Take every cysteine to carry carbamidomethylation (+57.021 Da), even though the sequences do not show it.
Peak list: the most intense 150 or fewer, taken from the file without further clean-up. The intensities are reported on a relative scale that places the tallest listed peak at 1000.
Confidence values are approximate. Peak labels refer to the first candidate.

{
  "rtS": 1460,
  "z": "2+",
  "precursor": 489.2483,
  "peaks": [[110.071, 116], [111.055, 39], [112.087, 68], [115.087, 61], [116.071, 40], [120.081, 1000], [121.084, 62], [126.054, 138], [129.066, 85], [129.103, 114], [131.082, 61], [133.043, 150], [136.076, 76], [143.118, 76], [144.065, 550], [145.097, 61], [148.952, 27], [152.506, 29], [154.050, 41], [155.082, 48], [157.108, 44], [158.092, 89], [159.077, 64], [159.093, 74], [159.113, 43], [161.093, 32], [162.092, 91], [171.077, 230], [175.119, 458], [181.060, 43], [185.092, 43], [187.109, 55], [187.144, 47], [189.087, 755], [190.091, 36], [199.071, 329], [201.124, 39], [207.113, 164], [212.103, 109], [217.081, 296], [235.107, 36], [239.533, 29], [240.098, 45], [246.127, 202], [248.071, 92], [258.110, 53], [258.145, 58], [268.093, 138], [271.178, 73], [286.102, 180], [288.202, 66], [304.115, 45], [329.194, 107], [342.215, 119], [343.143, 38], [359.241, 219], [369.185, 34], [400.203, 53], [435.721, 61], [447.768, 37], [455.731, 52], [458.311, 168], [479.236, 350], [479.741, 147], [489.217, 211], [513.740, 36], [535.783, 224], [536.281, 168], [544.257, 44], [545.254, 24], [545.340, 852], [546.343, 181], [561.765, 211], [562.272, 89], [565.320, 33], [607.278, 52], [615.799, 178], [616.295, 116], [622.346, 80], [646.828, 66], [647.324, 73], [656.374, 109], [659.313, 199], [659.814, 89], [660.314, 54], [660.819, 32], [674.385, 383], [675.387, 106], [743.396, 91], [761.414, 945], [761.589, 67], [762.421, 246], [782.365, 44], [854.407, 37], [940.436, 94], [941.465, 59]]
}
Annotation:
175.119 y(1) +R
288.202 y(2) +L
359.241 y(3) +A
458.311 y(4) +V
545.340 y(5) +S
674.385 y(6) +E
761.414 y(7) +S
217.081 b(2) +DT
304.115 b(3) +S
157.108 y(1)-H2O
158.092 y(1)-NH3
271.178 y(2)-NH3
342.215 y(3)-NH3
656.374 y(6)-H2O
743.396 y(7)-H2O
199.071 b(2)-H2O
286.102 b(3)-H2O
189.087 a(2)
159.113 int(SV-CO)
187.109 int(SV)
258.145 int(SVA)
112.087 immonium R-NH3
190.091 a(2) 13C
546.343 y(5) 13C
675.387 y(6) 13C
762.421 y(7) 13C
Top hit: DTSESVALR (prob. 99%)
Share of listed intensity explained: 45%
Bond coverage: 7 of 8
Species: Homo sapiens
Stretches of unproven order: D1-T2

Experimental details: Species of origin: Homo sapiens. The study asks whether a non-polymerizing form of uromodulin that keeps the external hydrophobic patch (THP+EHP) exists in urine and serum. Uromodulin was immunoprecipitated from human urine (after removing polymerizing THP) or from serum and digested with trypsin or chymotrypsin to map its C terminus by LC-MS/MS with different fragmentation modes. Conditions of this sample: material: urine; method: Orbitrap Exploris 480, FAIMS 3 compensation voltages, 180 min gradient. Protease: trypsin. Spectra were acquired by HCD fragmentation.